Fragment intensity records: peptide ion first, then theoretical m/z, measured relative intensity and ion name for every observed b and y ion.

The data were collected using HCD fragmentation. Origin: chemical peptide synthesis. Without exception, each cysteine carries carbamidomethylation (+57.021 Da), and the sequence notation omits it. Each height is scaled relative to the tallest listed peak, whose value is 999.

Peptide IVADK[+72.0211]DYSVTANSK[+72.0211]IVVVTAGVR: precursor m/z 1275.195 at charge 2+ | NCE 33
175.119 274 y1
213.160 150 b2
284.197 45 b3
331.209 134 y3
399.224 79 b4
402.246 134 y4
503.294 499 y5
602.362 465 y6
701.430 437 y7
714.367 191 b6
800.499 334 y8
913.583 198 y9
1113.699 128 y10
1200.731 234 y11
1314.774 466 y12
1385.811 438 y13
1486.859 999 y14
1585.927 292 y15
1672.959 483 y16
1836.023 183 y17
1951.049 158 y18

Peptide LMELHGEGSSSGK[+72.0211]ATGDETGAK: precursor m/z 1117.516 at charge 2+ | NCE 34
147.113 327 y1
245.132 655 b2
275.171 615 y3
374.174 999 b3
376.219 690 y4
505.262 486 y5
624.317 289 b5
677.310 533 y7
778.358 783 y8
810.381 319 b7
849.395 390 y9
874.390 693 y18^2
1280.596 259 y13
1424.650 485 y15
1610.714 741 y17

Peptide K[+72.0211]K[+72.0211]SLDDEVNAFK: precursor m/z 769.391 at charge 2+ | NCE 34
147.113 346 y1
294.181 223 y2
365.218 95 y3
401.239 406 b2
479.261 278 y4
488.271 182 b3
578.330 177 y5
707.372 82 y6
822.399 103 y7
831.409 63 b6
937.426 270 y8
960.452 129 b7
1050.510 239 y9
1059.520 69 b8
1137.542 999 y10
1337.658 214 y11

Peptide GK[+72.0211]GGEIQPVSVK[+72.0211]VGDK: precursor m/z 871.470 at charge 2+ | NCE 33
147.113 31 y1
258.145 176 b2
262.140 19 y2
315.166 104 b3
319.161 156 y3
372.188 29 b4
418.230 141 y4
500.787 12 y9^2
501.230 96 b5
513.267 3 b10^2
614.314 73 b6
618.346 254 y5
712.393 3 b13^2
714.391 17 y13^2
717.414 72 y6
742.373 61 b7
804.446 237 y7
839.426 7 b8
903.515 43 y8
938.494 18 b9
1000.567 999 y9
1025.526 5 b10
1124.595 6 b11
1128.626 165 y10
1241.710 146 y11
1324.711 7 b12
1370.753 30 y12
1423.779 4 b13
1427.774 39 y13
1484.796 152 y14